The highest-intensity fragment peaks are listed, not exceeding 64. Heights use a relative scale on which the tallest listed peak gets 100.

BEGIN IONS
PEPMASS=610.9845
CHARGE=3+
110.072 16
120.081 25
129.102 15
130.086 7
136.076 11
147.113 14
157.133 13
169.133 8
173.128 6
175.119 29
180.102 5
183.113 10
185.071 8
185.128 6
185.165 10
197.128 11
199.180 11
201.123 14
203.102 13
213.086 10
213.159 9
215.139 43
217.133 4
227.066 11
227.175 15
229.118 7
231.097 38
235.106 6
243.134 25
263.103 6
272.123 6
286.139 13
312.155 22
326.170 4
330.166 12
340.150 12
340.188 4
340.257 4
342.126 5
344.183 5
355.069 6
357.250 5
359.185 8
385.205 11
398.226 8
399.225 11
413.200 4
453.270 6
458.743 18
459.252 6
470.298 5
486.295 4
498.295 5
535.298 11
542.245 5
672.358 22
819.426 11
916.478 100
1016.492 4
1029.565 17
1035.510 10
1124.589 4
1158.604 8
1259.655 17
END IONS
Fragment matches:
175.119 → y(1) +R
535.298 → y(4) +FNV
672.358 → y(5) +H
819.426 → y(6) +F
916.478 → y(7) +P
458.743 → y(7)(2+)
1029.565 → y(8) +I
1158.604 → y(9) +E
1259.655 → y(10) +T
243.134 → b(2) +IE
344.183 → b(3) +T
326.170 → b(3)-H2O
215.139 → a(2)
173.128 → int VT-CO
183.113 → int VT-H2O
201.123 → int VT
203.102 → int ET-CO
213.086 → int ET-H2O
229.118 → int EV
231.097 → int ET
312.155 → int TEV-H2O
330.166 → int TEV
340.188 → int EIP
110.072 → imm. H
120.081 → imm. F
Likeliest peptide: IETEVTEIPFHFNVR
Reliability: 0.99
Could also be: n/a
Modifications: none
Molecular formula: C84H127N21O25
Calculated monoisotopic mass: 1829.9312 Da
Mass error: +0.3 ppm
Backbone bonds with an ion: 10 of 14
Measured neutral mass: 1829.932 Da
Order not fixed by the main ion series: I1-E2, E4-V5, F12-V14

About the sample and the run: Species listed for the study: Spodoptera frugiperda and Trichoplusia ni. The sample: strain: Sf21; material: cells; extract: tryptic peptides, high pH reversed-phase prefractionated; method: MaxQuant Andromeda peak list, HCD FTMS. Proteolytic enzyme: trypsin. Peaks come from MaxQuant's processed lists, in which most multiply charged fragments are given as 1+.